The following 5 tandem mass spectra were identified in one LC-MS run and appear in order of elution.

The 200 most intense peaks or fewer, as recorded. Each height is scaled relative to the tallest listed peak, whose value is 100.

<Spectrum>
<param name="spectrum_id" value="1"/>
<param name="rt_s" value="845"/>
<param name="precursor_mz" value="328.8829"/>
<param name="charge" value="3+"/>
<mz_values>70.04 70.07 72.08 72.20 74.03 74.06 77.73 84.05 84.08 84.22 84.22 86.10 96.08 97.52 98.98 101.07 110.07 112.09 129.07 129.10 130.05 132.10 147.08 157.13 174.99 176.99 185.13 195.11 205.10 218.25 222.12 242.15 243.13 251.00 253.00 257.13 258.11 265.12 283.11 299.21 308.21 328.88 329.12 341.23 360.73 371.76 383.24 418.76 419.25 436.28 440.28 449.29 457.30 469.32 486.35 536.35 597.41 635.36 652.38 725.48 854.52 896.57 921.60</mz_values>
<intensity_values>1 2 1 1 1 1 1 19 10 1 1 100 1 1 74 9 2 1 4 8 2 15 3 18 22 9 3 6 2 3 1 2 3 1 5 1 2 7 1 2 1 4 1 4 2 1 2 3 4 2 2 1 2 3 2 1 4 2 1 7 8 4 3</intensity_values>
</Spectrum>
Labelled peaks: {"86.10": "imm(L/I)", "84.05": "imm(Q-NH3)", "157.13": "a2", "132.10": "y1", "84.08": "imm(K-NH3)", "101.07": "imm(Q)", "725.48": "b6", "341.23": "b3", "328.88": "precursor³⁺", "896.57": "y7-NH3", "597.41": "b5", "243.13": "y2-NH3", "469.32": "b4", "185.13": "b2", "418.76": "b7-NH3²⁺", "457.30": "y7²⁺", "299.21": "b5²⁺", "242.15": "y2-H2O", "257.13": "int QQ", "112.09": "imm(R-NH3)"}
Interpretation: ALRKKQQL (99%)
Modified residues: none
Molecular formula: C43H81N15O11
Precursor error: +2.9 ppm
Backbone bonds with an ion: 7 of 7
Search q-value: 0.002
Neutral mass: 983.627 Da

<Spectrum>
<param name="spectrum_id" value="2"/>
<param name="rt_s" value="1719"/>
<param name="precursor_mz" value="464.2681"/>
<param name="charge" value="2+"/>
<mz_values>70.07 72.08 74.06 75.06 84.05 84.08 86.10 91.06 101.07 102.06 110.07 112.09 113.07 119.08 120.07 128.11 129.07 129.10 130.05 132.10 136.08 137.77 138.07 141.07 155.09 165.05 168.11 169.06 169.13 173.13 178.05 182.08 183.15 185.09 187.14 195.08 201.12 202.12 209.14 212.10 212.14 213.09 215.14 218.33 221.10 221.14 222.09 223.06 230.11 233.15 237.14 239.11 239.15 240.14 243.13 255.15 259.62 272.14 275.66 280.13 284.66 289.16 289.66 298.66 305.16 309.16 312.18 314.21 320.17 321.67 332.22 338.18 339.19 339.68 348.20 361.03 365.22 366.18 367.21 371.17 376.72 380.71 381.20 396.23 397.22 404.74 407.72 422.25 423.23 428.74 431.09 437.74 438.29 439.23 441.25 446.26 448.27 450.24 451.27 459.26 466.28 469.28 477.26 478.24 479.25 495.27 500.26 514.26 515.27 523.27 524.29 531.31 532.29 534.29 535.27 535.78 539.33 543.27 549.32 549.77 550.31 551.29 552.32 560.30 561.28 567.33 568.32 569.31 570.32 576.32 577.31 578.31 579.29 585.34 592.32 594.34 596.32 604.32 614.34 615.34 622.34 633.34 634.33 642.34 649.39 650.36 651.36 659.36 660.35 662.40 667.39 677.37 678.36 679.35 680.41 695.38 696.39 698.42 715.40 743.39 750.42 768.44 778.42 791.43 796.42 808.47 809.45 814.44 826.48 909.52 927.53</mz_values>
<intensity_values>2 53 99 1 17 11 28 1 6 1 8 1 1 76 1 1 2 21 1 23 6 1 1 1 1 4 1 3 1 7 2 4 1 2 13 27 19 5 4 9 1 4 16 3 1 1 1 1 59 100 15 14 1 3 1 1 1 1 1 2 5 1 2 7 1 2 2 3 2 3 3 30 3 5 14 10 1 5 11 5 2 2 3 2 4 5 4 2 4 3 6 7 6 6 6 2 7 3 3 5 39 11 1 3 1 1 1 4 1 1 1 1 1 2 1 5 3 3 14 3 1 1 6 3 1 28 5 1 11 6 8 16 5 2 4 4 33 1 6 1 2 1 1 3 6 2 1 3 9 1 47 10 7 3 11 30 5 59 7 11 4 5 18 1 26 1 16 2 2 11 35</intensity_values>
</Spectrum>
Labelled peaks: {"233.15": "y2", "74.06": "a1", "230.11": "b2", "698.42": "y6", "72.08": "imm(V)", "667.39": "a6", "466.28": "int KTHV", "927.53": "precursor", "596.32": "b5", "695.38": "b6", "338.18": "int THV", "86.10": "imm(L/I)", "132.10": "y1", "201.12": "int VT", "778.42": "b7-H2O", "84.05": "imm(Q-NH3)", "809.45": "y7-NH3", "215.14": "y2-H2O", "578.31": "b5-H2O", "237.14": "int HV", "239.11": "int TH", "348.20": "b6²⁺", "680.41": "y6-H2O", "469.28": "y4", "84.08": "imm(K-NH3)", "570.32": "y5", "367.21": "int KTH", "677.37": "b6-H2O", "212.10": "b2-H2O", "110.07": "imm(H)", "173.13": "int VT-CO", "298.66": "b5²⁺", "678.36": "b6-NH3", "441.25": "b4-H2O", "552.32": "y5-H2O", "101.07": "imm(Q)", "568.32": "a5", "202.12": "a2", "404.74": "y7-H2O²⁺", "696.39": "b6 M+1", "459.26": "b4", "579.29": "b5-NH3", "339.68": "b6-NH3²⁺", "213.09": "b2-NH3", "209.14": "int HV-CO", "339.19": "int THV M+1", "451.27": "y4-H2O", "314.21": "y3-H2O", "332.22": "y3", "826.48": "y7", "320.17": "int THV-H2O", "289.66": "b5-H2O²⁺", "808.47": "y7-H2O", "75.06": "a1 M+1", "221.10": "int TH-H2O"}
Interpretation: TQKTHVTL (99%)
Modified residues: none
Molecular formula: C40H70N12O13
Precursor error: +3.4 ppm
Backbone bonds with an ion: 7 of 7
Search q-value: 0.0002
Neutral mass: 926.522 Da

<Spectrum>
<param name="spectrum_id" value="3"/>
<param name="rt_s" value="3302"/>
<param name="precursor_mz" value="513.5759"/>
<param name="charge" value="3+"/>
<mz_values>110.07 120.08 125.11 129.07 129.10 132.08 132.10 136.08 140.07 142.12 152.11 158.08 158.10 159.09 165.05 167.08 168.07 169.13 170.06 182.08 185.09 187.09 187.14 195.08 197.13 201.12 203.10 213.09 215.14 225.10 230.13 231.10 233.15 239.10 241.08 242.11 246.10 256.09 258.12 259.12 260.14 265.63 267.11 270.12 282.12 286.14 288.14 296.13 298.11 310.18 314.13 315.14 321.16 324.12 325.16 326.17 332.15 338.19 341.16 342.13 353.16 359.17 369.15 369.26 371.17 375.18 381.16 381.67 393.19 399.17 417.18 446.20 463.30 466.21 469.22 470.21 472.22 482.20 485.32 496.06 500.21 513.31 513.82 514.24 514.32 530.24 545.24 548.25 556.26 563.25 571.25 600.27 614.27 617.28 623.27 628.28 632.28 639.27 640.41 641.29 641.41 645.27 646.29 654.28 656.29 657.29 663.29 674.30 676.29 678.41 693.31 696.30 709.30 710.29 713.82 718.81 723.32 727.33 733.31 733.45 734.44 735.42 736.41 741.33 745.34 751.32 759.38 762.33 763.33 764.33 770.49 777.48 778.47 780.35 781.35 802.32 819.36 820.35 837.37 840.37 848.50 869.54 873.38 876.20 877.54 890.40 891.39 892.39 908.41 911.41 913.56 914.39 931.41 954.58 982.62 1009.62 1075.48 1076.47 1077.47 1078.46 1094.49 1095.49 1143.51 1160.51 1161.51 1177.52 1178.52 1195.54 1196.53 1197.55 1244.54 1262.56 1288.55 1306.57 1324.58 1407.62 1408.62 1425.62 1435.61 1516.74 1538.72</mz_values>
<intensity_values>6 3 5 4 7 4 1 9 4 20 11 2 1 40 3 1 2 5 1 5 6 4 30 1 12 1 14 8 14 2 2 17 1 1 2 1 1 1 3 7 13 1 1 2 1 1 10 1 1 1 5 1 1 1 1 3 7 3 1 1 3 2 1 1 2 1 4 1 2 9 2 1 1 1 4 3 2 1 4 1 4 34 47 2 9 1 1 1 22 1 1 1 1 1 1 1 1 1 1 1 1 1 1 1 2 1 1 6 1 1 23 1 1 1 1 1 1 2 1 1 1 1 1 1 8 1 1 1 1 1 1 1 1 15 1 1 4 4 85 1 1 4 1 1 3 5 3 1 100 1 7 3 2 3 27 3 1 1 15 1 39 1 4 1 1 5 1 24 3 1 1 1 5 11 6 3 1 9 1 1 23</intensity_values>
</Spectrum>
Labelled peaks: {"908.41": "y8", "837.37": "y7", "159.09": "imm(W)", "1094.49": "y9", "187.14": "a2", "1195.54": "y10", "693.31": "y5", "1538.72": "precursor", "556.26": "y4", "231.10": "int TE", "1077.47": "y9-NH3", "780.35": "y6", "203.10": "int TE-CO", "215.14": "b2", "260.14": "int TW-CO", "197.13": "b2-H2O", "1306.57": "y11-H2O", "288.14": "int TW", "399.17": "int ETW-H2O", "136.08": "imm(Y)", "1425.62": "y12", "213.09": "int TE-H2O", "332.15": "int TET", "1324.58": "y11", "1177.52": "y10-H2O", "182.08": "y1", "314.13": "int TET-H2O", "890.40": "y8-H2O", "129.07": "int AG", "469.22": "y3", "820.35": "y7-NH3", "819.36": "y7-H2O", "891.39": "y8-NH3", "1407.62": "y12-H2O", "326.17": "b3-H2O", "258.12": "int WA", "353.16": "int AGSH", "230.13": "int WA-CO", "270.12": "y4-NH3²⁺", "417.18": "int ETW", "225.10": "int SH", "359.17": "int TWA", "676.29": "y5-NH3", "321.16": "y2-NH3", "1095.49": "y9 M+1", "341.16": "int TWA-H2O", "282.12": "int GSH", "369.15": "int GSHS", "381.67": "y6-H2O²⁺", "1408.62": "y12-H2O M+1", "1076.47": "y9-H2O", "375.18": "int SMR", "1178.52": "y10-H2O M+1", "759.38": "b7", "892.39": "y8-NH3 M+1", "654.28": "y11-NH3²⁺", "781.35": "y6 M+1"}
Interpretation: LTETWAGSHSMRY (99%)
Modified residues: none
Molecular formula: C67H99N19O21S
Precursor error: +4.9 ppm
Backbone bonds with an ion: 11 of 12
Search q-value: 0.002
Neutral mass: 1537.706 Da

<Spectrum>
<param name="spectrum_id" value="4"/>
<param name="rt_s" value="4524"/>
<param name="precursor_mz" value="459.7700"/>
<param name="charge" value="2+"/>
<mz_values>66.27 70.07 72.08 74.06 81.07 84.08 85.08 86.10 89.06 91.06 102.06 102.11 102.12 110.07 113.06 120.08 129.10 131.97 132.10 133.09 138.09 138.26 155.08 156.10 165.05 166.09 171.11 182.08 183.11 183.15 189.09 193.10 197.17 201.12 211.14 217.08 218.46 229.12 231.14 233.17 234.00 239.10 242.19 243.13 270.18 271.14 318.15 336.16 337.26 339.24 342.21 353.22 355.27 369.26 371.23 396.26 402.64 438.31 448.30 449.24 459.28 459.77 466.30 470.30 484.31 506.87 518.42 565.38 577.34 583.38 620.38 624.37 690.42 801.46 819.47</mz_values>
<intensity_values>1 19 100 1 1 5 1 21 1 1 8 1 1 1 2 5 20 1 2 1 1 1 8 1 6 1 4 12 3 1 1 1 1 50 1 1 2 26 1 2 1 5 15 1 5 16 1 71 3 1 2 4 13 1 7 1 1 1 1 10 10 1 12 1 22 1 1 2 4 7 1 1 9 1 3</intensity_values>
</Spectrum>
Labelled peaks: {"72.08": "imm(V)", "336.16": "y3", "201.12": "a2", "229.12": "b2", "484.31": "int ELKI", "86.10": "imm(L/I)", "70.07": "imm(P)", "242.19": "int LK", "355.27": "int LKI", "182.08": "y1", "449.24": "y4", "690.42": "y6", "155.08": "int PG", "102.06": "imm(E)", "371.23": "int ELK", "583.38": "b5", "84.08": "imm(K-NH3)", "239.10": "y2", "577.34": "y5", "353.22": "int ELK-H2O", "819.47": "y7", "342.21": "b3", "565.38": "b5-H2O", "801.46": "y7-H2O", "470.30": "b4", "459.77": "precursor²⁺", "396.26": "int KIPG", "318.15": "y3-H2O", "243.13": "int EL", "211.14": "int IP", "183.15": "int IP-CO", "85.08": "imm(K-NH3) M+1"}
Interpretation: VELKIPGY (99%)
Modified residues: none
Molecular formula: C44H71N9O12
Precursor error: +3.5 ppm
Backbone bonds with an ion: 7 of 7
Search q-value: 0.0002
Neutral mass: 917.525 Da

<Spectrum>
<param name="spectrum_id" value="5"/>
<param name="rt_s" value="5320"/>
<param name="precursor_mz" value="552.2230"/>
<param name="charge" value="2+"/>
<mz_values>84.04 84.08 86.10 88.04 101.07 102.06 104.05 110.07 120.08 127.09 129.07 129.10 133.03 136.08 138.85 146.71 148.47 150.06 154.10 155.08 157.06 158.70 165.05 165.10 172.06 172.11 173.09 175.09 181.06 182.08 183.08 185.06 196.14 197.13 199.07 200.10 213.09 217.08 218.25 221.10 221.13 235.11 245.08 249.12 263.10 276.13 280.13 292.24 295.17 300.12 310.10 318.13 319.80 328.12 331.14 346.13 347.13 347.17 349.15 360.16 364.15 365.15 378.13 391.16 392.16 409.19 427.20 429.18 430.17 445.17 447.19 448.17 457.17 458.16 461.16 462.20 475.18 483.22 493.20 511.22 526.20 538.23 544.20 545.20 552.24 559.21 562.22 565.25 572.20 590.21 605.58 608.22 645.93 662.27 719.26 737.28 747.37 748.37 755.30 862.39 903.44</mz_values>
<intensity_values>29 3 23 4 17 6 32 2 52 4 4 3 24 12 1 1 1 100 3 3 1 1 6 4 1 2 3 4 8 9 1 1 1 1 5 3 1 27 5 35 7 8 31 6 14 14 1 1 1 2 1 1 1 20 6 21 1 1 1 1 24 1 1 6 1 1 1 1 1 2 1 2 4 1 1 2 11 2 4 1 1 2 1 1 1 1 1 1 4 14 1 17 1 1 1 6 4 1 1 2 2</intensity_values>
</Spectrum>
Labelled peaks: {"150.06": "y1", "120.08": "imm(F)", "221.10": "y2", "104.05": "imm(M)", "245.08": "b2", "84.04": "imm(E-H2O)", "217.08": "a2", "364.15": "int TFD", "346.13": "b3", "328.12": "b3-H2O", "101.07": "imm(Q)", "608.22": "b5", "590.21": "b5-H2O", "276.13": "int FQ", "263.10": "int FD", "475.18": "b4-H2O", "235.11": "int FD-CO", "221.13": "int TF-CO", "102.06": "imm(E)", "737.28": "b6-H2O", "331.14": "y3-H2O", "391.16": "int DFQ", "249.12": "int TF", "88.04": "a1", "493.20": "b4", "200.10": "int QA", "538.23": "int FDFQ", "462.20": "int DFQA", "172.11": "int QA-CO", "349.15": "y3", "318.13": "a3", "347.17": "int FQA", "347.13": "b3 M+1", "365.15": "int TFD M+1"}
Interpretation: DETFDFQAM (99%)
Modified residues: none
Molecular formula: C48H66N10O18S
Precursor error: +3.4 ppm
Backbone bonds with an ion: 7 of 8
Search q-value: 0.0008
Neutral mass: 1102.431 Da

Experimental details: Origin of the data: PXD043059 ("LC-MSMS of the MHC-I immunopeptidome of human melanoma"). Organism(s): Homo sapiens. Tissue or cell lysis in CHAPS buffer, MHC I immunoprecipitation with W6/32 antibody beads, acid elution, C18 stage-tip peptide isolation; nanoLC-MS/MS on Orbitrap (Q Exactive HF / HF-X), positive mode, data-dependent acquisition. The sample: extract: MHC class I immunoprecipitated peptides. No digest: the peptides were measured without adding a protease.